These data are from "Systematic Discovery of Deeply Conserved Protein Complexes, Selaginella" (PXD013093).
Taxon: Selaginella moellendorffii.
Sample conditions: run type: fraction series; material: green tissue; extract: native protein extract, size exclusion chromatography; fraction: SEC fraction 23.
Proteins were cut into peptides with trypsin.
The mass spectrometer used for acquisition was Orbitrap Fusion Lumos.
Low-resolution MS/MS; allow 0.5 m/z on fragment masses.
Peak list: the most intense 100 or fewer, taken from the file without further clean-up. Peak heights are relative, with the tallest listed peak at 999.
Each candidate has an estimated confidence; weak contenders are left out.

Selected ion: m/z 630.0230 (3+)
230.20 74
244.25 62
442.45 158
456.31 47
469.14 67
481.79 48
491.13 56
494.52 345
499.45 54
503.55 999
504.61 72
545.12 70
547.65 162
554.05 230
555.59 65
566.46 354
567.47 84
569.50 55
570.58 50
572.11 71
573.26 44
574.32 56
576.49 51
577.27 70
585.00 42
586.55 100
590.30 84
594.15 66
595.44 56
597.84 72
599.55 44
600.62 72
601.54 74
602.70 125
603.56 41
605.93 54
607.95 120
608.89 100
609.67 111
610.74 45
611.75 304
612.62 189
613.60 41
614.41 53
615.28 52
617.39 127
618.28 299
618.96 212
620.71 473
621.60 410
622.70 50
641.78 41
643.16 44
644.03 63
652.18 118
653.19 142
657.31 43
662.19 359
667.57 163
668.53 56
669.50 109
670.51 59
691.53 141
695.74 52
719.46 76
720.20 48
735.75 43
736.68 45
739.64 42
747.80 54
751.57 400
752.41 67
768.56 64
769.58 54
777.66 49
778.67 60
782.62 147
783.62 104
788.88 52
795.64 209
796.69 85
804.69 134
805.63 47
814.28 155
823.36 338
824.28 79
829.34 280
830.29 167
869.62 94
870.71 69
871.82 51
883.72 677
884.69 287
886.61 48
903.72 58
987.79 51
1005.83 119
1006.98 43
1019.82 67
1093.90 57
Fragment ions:
mz,ion
244.25,y2
566.46,y5
667.57,y6
795.64,y7
1005.83,y9
503.55,y9²⁺
554.05,y10²⁺
652.18,y12²⁺
499.45,b5
586.55,b6
782.62,b8
883.72,b9
442.45,b9²⁺
1093.90,b11
547.65,b11²⁺
611.75,b12²⁺
662.19,b13²⁺
823.36,b16²⁺
494.52,y9-H2O²⁺
569.50,b6-NH3
602.70,b12-H2O²⁺
653.19,b13-H2O²⁺
814.28,b16-H2O²⁺
567.47,y5 13C
668.53,y6 13C
796.69,y7 13C
884.69,b9 13C
1006.98,y9 13C
Top hit: KVEAASPVTPIQTPPQPK 99%
Modifications: none
Precursor error: +0.3 ppm
Bonds covered: 8 of 17
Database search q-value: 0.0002
Protein match: LHC-related protein (ELIP1_1, D8S0K0)
Taxon: Selaginella moellendorffii
Observed mass: 1887.047 Da
Order not fixed by the main ion series: K1-A5, P7-V8, P10-I11, P14-Q16, P17-K18